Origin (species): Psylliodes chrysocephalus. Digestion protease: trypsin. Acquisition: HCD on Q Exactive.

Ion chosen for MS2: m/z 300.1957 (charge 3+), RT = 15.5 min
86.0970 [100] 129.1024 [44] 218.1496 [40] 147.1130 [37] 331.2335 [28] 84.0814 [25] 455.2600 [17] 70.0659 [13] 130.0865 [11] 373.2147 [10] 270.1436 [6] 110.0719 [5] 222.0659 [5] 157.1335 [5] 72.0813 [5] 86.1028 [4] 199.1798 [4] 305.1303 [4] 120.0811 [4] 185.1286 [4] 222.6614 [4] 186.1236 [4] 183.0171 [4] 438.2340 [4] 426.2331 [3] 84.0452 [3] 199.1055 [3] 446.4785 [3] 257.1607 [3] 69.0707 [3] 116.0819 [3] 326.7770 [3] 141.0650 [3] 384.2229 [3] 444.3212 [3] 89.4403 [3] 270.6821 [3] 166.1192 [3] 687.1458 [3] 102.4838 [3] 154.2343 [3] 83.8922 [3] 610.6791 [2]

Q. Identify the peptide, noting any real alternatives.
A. {"GKPTAIIAK": "99%"}

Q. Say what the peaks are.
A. y1 (147.11), y2 (218.15), y3 (331.23), y3^2+ (166.12), y4 (444.32), y4^2+ (222.66), b2 (186.12), b4 (384.22), b5 (455.26), y1-H2O (129.10), y1-NH3 (130.09), b5-NH3 (438.23), internal AI-CO (157.13), internal AI (185.13), internal PT (199.11), internal PTA (270.14), immonium P (70.07), immonium K-NH3 (84.08), immonium L/I (86.10)

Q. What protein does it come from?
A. transketolase (PSYICH_LOCUS4261, A0A9P0CRY4), residues 236 to 244.

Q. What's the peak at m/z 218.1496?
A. Peak at m/z 218.1496, assigned y2: the last 2 residues (AK), charge 1+.

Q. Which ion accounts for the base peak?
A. m/z 86.0970 = immonium L/I; the immonium ion of leucine or isoleucine.

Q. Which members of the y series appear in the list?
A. y1, y2, y3 and y4.